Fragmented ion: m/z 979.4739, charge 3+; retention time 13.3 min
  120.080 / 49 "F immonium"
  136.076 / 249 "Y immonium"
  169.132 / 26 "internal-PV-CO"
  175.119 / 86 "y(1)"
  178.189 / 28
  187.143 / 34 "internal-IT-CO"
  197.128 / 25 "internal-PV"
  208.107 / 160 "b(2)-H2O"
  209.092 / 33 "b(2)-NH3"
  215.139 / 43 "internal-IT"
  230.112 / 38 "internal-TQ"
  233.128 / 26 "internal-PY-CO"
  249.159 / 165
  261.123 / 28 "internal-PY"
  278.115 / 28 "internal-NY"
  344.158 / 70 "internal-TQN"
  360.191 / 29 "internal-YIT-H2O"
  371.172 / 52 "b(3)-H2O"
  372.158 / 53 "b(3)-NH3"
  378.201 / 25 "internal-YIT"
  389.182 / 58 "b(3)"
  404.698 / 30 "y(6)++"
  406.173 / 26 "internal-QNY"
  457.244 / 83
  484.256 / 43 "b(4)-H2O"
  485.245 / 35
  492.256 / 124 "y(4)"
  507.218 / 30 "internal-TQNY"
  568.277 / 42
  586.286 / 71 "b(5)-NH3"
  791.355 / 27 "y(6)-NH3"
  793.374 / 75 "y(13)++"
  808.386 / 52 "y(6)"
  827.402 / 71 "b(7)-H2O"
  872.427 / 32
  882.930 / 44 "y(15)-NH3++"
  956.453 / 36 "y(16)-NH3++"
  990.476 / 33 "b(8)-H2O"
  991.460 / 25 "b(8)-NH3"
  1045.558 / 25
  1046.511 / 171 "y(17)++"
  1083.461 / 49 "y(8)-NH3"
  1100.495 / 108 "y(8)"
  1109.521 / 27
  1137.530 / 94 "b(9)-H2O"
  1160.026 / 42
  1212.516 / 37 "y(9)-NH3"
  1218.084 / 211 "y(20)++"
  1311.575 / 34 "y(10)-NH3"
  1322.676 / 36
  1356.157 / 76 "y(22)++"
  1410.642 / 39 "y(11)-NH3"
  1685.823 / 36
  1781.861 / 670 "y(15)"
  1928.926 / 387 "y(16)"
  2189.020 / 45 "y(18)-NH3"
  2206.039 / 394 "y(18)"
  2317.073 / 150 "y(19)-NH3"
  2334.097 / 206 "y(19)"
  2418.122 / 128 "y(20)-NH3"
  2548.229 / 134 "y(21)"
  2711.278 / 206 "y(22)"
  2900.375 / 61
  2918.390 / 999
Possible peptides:
1) QPYITQNYFPVGTVVEYEC[Carbamidomethyl]RPGYR	99%
Mods: carbamidomethylation on C19
Calculated mass: 2935.3963 Da
Precursor mass error: +1.2 ppm
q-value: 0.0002
Residues whose order the peaks leave open: Q1-P2, P10-V11, G12-E16, Y17-E18, C19-R20, P21-Y23

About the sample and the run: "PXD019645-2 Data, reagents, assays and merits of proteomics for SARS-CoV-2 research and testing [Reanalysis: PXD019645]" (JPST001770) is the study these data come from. Proteins were digested with trypsin. Spectra were acquired on Orbitrap Fusion Lumos.